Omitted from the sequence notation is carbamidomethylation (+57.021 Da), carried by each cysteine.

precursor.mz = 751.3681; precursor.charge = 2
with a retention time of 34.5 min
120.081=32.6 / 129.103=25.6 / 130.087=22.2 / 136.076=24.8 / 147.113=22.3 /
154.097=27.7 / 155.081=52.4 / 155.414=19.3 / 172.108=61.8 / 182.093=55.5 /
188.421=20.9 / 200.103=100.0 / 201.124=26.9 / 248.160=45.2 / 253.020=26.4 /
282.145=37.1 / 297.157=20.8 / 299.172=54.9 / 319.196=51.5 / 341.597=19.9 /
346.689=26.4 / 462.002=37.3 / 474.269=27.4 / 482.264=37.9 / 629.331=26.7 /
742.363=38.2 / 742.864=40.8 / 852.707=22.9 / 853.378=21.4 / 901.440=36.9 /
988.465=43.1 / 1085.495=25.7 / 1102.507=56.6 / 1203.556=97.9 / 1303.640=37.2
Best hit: QAVTNSGNTFYATK (prob. 0.99)
Share of listed intensity explained: 73% | Backbone bonds with an ion: 10 of 13 | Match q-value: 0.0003 | Observed mass: 1500.722 Da | Order not fixed by the main ion series: Q1-A2, G7-T9
Peak labels: {"200.103": "b2", "1203.556": "y11", "172.108": "a2", "1102.507": "y10", "182.093": "b2-H2O", "299.172": "b3", "319.196": "y3", "248.160": "y2", "988.465": "y9", "742.864": "precursor-NH3(2+)", "742.363": "precursor-H2O(2+)", "482.264": "y4", "282.145": "b3-NH3", "901.440": "y8", "120.081": "Imm-F", "201.124": "internal VT", "629.331": "y5", "1085.495": "y10-NH3", "129.103": "y1-H2O", "136.076": "Imm-Y", "147.113": "y1", "130.087": "y1-NH3"}

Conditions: For digestion, trypsin was used. The peptide ions were fragmented by HCD; the mass spectrometer was Q Exactive.